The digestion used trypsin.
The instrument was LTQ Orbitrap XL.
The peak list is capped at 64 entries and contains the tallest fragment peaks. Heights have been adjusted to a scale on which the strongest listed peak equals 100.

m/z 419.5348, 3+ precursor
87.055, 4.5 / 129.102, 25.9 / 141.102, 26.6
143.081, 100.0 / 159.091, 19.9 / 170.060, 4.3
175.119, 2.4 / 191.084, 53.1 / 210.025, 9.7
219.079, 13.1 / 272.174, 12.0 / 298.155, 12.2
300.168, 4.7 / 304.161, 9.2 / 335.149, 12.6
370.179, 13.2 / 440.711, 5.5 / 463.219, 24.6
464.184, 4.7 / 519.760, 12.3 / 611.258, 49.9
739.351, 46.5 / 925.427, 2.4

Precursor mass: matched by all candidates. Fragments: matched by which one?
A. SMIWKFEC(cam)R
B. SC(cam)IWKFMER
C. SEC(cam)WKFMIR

The answer is SMIWKFEC(cam)R, option A.

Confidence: 0.99
Marked peaks: [(159.091, "imm. W"), (175.119, "y1"), (191.084, "a2"), (219.079, "b2"), (272.174, "int IW-CO"), (300.168, "int IW"), (335.149, "y2"), (370.179, "y5 2+"), (463.219, "y6 2+"), (464.184, "y3"), (519.760, "y7 2+"), (611.258, "y4"), (739.351, "y5"), (925.427, "y6")]